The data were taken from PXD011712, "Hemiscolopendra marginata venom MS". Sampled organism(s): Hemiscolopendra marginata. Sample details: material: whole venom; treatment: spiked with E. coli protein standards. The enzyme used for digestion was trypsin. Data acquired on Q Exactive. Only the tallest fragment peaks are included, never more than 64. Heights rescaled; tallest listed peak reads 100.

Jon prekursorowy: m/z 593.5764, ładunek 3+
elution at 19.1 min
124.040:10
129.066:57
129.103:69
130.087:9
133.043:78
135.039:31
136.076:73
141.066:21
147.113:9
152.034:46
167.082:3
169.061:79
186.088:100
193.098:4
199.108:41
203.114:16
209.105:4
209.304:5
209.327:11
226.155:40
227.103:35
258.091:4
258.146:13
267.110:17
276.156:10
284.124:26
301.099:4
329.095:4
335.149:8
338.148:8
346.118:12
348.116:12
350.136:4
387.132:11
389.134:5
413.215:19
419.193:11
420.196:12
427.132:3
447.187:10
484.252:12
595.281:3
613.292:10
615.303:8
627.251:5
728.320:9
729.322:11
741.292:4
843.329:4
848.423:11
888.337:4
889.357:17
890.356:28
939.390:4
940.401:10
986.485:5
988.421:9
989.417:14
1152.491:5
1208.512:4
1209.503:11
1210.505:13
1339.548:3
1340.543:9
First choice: GQC[Carbamidomethyl]PEGYVC[Carbamidomethyl]DEAHEK, 99%
Monoisotopic mass: 1777.7036 Da
Precursor mass error: +2.1 ppm
Explained intensity: 50%
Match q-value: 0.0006
Precursor neutral mass: 1777.707 Da
Stretches of unproven order: G1-Q2, P4-C9
Peaks accounted for: 129.10 is y1-18 | 130.09 is y1-17 | 133.04 is immonium C(cam) | 136.08 is immonium Y | 147.11 is y1 | 169.06 is b2-17 | 186.09 is b2 | 258.15 is y2-18 | 276.16 is y2 | 284.12 is internal-PEG | 329.10 is b3-17 | 338.15 is internal-EAH | 346.12 is b3 | 350.14 is internal-EGY | 387.13 is internal-C[Carbamidomethyl]PE | 413.22 is y3 | 447.19 is internal-PEGY | 484.25 is y4 | 595.28 is y5-18 | 613.29 is y5 | 728.32 is y6